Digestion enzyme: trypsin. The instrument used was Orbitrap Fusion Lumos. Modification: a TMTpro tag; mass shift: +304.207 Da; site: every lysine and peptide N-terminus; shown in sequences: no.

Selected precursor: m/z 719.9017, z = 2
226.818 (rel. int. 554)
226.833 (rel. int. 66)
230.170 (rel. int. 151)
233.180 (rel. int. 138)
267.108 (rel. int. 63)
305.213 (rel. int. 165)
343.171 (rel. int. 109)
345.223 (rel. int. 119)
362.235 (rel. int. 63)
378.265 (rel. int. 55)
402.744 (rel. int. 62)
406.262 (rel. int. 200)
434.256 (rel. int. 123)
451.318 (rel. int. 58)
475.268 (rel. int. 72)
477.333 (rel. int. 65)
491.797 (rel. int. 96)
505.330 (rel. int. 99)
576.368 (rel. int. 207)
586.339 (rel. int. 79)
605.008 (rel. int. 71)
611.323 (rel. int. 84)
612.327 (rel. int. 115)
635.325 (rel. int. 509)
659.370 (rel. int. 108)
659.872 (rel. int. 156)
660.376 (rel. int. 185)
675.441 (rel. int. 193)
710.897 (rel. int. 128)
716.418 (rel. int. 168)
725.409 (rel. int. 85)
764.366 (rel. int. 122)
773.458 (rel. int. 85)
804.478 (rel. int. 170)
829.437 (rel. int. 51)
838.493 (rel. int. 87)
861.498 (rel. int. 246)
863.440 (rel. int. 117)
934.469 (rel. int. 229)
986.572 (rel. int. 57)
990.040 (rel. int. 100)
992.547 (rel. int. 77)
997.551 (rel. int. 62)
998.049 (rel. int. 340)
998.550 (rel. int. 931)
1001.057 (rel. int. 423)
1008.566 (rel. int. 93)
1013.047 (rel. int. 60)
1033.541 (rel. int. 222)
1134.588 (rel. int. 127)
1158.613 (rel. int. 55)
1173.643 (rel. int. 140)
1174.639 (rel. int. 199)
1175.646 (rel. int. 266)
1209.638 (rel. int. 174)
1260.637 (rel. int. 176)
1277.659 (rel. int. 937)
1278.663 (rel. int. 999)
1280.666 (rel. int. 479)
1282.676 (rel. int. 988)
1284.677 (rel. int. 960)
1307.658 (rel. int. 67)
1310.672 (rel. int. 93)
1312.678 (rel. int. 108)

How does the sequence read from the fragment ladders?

Charge 2+ and m/z 719.9017 put the neutral mass of the precursor at 1437.789 Da.

y ladder, starting at 19.018 for water plus a proton, read from the C-terminus:
y? 635.325: +616.307 = a gap (residues unknown)
y? 764.366: +129.041 = E
y? 863.440: +99.074 = V
y? 934.469: +71.029 = A
y? 1033.541: +99.072 = V
Delta (MH+ - last y): 405.26 = T with the terminal +304.21

In the b series, reading runs from the N-terminus and begins at a proton (1.007):
b1 406.262: +405.255 = T with the terminal +304.21
b2 505.330: +99.068 = V
b3 576.368: +71.038 = A
b4 675.441: +99.073 = V
b5 804.478: +129.037 = E
b6 861.498: +57.020 = G
b7 1008.566: +147.068 = F
The last b ion falls 412.22 short of MH+ minus water, which corresponds to a gap (residues unknown)

Combined: TVAVEGF(412.22 Da). These steps give only the mass of each gap.

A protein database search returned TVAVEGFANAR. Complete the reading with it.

ANAR accounts for the 412.22 gap (calc. 412.218).
The peptide's calculated mass is 1437.790 Da.

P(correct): 0.99
Peak annotations:
* 305.21 = cleaved tag
* 343.17 = y3-NH3
* 378.27 = a1
* 406.26 = b1
* 477.33 = a2
* 505.33 = b2
* 576.37 = b3
* 635.33 = y6
* 675.44 = b4
* 710.90 = prec-H2O²⁺
* 764.37 = y7
* 804.48 = b5
* 861.50 = b6
* 863.44 = y8
* 934.47 = y9
* 1008.57 = b7
* 1033.54 = y10
* 1175.65 = b9-H2O